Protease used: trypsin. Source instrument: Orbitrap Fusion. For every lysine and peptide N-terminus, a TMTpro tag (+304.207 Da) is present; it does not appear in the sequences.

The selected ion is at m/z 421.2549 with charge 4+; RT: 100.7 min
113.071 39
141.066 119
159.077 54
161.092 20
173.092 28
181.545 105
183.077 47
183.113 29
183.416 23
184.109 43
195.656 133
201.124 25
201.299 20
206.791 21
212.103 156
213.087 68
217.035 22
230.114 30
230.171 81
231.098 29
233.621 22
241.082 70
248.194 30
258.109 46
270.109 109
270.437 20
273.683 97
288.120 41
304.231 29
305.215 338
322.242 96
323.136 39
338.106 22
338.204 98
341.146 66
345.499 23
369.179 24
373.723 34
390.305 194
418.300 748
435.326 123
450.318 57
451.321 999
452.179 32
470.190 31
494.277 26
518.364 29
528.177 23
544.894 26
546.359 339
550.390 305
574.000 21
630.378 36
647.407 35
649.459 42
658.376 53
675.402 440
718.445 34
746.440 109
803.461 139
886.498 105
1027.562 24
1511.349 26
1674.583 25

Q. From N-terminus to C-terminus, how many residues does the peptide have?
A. Peptide length = 10 residues.

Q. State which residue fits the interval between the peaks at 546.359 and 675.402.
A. Subtraction gives 129.043, which matches the residue mass of glutamate (E) (129.043).

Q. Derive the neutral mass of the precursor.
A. Neutral mass = 4 × (m/z − 1.00728) = 1680.990 Da.

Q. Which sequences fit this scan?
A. IQEAGTEVVK
Confidence in the match: 0.99
Other contenders: nothing close

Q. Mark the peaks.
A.
141.066  internal GT-H2O
159.077  internal GT
212.103  internal AGT-H2O
213.087  internal TE-H2O
230.114  internal AGT
231.098  internal TE
258.109  internal QE
270.109  internal GTE-H2O
288.120  internal GTE
305.215  intact tag
390.305  a1
418.300  b1
451.321  y1
518.364  a2
546.359  b2
550.390  y2
647.407  a3
649.459  y3
658.376  b3-NH3
675.402  b3
718.445  a4
746.440  b4
803.461  b5
886.498  b6-H2O

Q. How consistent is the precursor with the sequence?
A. theoretical_mz=421.2550; error=-0.1 ppm.

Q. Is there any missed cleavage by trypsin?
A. No site was missed.